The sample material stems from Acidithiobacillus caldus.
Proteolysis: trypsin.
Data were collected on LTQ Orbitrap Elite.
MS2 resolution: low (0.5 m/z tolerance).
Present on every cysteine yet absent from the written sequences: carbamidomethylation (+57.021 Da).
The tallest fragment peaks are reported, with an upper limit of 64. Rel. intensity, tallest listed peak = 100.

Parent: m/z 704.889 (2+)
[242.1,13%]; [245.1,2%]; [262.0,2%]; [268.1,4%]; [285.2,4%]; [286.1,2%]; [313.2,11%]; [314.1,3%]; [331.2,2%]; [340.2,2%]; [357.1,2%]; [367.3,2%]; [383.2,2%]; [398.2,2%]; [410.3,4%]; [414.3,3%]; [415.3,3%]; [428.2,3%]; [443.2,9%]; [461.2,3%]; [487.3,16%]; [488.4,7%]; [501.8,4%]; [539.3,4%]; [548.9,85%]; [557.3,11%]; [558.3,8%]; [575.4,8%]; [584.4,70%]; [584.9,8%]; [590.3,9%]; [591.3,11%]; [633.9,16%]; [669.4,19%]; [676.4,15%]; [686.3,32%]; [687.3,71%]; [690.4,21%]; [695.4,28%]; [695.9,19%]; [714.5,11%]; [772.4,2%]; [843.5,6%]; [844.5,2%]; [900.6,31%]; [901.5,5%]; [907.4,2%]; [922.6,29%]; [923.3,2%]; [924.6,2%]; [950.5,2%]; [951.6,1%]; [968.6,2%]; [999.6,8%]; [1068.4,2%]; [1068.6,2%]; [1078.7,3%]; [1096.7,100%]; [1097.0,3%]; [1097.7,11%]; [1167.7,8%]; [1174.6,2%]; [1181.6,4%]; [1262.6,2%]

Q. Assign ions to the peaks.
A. b3 = 242.1 | a4 = 285.2 | b4 = 313.2 | b5 = 410.3 | y4 = 487.3 | y4 isotope = 488.4 | y10++ = 548.9 | y11-H2O++ = 575.4 | y11++ = 584.4 | y12++ = 633.9 | y13++ = 669.4 | b8 = 695.4 | precursor-H2O++ = 695.9 | y6 = 714.5 | y7 = 843.5 | y7 isotope = 844.5 | y8 = 900.6 | y8 isotope = 901.5 | b10 = 922.6 | y9 = 999.6 | y10-H2O = 1078.7 | y10 = 1096.7 | y11 = 1167.7

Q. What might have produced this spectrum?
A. AAVAPVGEARPGWK
Conf.: 99%
Other candidates: -

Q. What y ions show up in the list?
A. y4, y6, y7, y8, y9, y10, y11, y12 and y13.

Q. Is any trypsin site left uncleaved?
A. Count: 0.